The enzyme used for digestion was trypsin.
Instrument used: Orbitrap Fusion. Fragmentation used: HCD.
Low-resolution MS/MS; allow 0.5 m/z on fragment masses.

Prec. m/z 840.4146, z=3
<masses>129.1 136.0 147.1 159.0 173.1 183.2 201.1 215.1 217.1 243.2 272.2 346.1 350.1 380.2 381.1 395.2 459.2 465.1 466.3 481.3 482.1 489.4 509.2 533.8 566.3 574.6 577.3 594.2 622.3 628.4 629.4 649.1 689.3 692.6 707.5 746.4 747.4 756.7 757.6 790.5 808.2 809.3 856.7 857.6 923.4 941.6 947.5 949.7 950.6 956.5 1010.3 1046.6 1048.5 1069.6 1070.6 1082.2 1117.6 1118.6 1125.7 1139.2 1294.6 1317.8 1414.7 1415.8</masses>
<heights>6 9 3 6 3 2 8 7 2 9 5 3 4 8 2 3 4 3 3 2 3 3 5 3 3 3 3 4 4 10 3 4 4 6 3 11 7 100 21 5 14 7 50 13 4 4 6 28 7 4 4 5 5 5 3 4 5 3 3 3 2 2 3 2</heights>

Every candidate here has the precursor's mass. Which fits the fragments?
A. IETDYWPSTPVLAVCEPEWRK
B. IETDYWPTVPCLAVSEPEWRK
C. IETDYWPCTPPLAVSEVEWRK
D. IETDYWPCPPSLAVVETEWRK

D, that is, IETDYWPCPPSLAVVETEWRK. Ion types: b and y; matched: 12 for A, 14 for B, 10 for C and 16 for D.

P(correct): 0.99
Fragment matches:
y1-H2O: 129.1
Y immonium: 136.0
y1: 147.1
W immonium: 159.0
a2: 215.1
b2: 243.2
b4: 459.2
y3: 489.4
a5: 594.2
b5: 622.3
y13^2: 756.7
y14^2: 808.2
y15^2: 856.7
y7: 947.5
y16^2: 949.7
y8: 1046.6
y9: 1117.6
y9+i: 1118.6
y19^2: 1139.2
y11: 1317.8
y12: 1414.7
y12+i: 1415.8